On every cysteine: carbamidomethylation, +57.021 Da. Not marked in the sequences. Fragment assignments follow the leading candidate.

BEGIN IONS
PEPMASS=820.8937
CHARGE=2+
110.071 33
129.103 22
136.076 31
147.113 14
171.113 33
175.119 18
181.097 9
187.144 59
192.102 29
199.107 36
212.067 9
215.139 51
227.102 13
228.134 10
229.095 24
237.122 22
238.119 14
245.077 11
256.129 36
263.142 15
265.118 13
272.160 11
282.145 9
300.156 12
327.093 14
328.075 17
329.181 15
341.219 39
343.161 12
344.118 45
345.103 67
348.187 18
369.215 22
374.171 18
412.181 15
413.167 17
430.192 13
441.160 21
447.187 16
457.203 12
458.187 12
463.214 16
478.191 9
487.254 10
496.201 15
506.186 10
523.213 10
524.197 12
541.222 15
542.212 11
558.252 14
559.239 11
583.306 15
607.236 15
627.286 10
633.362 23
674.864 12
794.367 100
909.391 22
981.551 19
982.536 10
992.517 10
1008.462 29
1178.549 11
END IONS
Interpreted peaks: y(1)+ +K = 147.11, y(3)+ +NS = 348.19, y(7)+ = 794.37, y(8)+ +D = 909.39, y(9)+ +V = 1008.46, b(2)+ +YT = 265.12, b(4)+ +PT = 463.21, y(1)-H2O+ = 129.10, a(2)+ = 237.12, internal PTG-H2O = 238.12, internal PTG = 256.13, internal TGI = 272.16, internal TPT-H2O = 282.15, internal TPT = 300.16, internal PTGI = 369.22, internal DPAY = 447.19, internal PTGIVD = 583.31, imm Y = 136.08
Call: YTPTGIVDPAYDNSK (confident, 99%)
Mods: none; Elemental formula: C73H109N17O26; Monoisotopic mass: 1639.7730 Da; Precursor error: -0.1 ppm; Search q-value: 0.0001; Protein's organism: Neurospora crassa; Neutral mass: 1639.773 Da

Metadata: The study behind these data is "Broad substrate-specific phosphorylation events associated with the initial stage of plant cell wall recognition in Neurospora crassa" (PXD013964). The sample material stems from Neurospora crassa. Sample details: strain: FGSC 2489; genotype: wild type; medium: Vogel's salts, pre-grown on 2% sucrose; treatment: glucomannodextrins; dose: 2 mM; time: 2 minute. Protein digestion was performed with trypsin. Source instrument: Q Exactive.